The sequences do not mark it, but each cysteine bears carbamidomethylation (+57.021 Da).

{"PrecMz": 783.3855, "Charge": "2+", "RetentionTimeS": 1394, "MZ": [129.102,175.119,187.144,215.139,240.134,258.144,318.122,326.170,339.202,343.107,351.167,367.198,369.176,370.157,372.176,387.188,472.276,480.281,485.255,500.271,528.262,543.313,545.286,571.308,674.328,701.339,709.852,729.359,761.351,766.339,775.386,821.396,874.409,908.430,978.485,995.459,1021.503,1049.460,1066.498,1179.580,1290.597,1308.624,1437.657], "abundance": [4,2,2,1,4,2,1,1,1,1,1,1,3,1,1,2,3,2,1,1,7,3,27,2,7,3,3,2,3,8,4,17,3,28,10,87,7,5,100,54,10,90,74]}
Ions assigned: y1 +R 175.119, y4 +PLC 545.286, y5 +E 674.328, y6 +F 821.396, y7 +S 908.430, y8 +S 995.459, y9 +A 1066.498, y10 +L 1179.580, y11 +E 1308.624, y12 +E 1437.657, b2 +KE 258.144, b3 +E 387.188, b4 +L 500.271, b5 +A 571.308, y2-NH3 318.122, y4-NH3 528.262, b2-H2O 240.134, b3-H2O 369.176, b3-NH3 370.157, a4 472.276, a5 543.313, internal EEL 372.176
Peptide call: KEELASSFEPLCR
Match confidence: 0.99
Chemical formula: C67H108N18O23S
Calculated monoisotopic mass: 1564.7555 Da
Mass error: +0.6 ppm
Explained intensity: 87%
Bonds covered: 10 of 12
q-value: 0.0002
Measured neutral mass: 1564.756 Da

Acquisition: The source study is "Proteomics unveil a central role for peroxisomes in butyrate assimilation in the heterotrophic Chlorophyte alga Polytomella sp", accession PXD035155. Sample source (organism): Polytomella sp. SAG 198.80. Sample details: strain: SAG 198.80; material: cells; medium: HBP medium with butyrate (1 gC/L); time: exponential growth phase. The digest was prepared with trypsin. Acquisition was done on Q Exactive HF.